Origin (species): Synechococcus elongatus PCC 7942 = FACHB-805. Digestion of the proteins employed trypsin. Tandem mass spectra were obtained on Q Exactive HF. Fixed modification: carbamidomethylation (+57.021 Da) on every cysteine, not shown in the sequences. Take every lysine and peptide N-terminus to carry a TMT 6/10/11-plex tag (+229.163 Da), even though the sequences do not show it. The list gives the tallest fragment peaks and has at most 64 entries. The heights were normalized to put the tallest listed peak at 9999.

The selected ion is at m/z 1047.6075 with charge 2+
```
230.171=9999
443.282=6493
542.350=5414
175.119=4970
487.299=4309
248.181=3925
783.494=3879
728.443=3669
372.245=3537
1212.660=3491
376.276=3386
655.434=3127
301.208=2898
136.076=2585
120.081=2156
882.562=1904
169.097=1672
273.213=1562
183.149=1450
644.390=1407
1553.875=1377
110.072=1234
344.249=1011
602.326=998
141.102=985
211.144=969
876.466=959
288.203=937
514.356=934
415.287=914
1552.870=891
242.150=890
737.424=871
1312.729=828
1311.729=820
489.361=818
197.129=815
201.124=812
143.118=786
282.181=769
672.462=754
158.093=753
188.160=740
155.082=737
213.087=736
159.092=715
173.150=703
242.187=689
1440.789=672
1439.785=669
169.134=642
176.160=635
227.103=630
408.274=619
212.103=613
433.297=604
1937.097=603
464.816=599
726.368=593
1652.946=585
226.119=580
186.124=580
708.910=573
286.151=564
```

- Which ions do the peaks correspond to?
  141.10 (int. PA-CO) | 158.09 (y1-NH3) | 169.10 (int. PA) | 169.13 (int. VP-CO) | 175.12 (y1) | 197.13 (int. VP) | 201.12 (int. IS) | 230.17 (intact tag) | 242.15 (int. LQ) | 273.21 (a1) | 282.18 (int. PAI) | 286.15 (y2-NH3) | 301.21 (b1) | 344.25 (a2) | 372.25 (b2) | 415.29 (a3) | 443.28 (b3) | 487.30 (y4) | 514.36 (a4) | 542.35 (b4) | 602.33 (y5) | 655.43 (b5) | 783.49 (b6) | 882.56 (b7) | 1212.66 (y11) | 1311.73 (y12) | 1312.73 (y12 M+1) | 1439.79 (y13) | 1440.79 (y13 M+1) | 1552.87 (y14) | 1553.88 (y14 M+1)

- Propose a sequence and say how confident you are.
  AAAVLQVPAISLEDLAQR (0.99)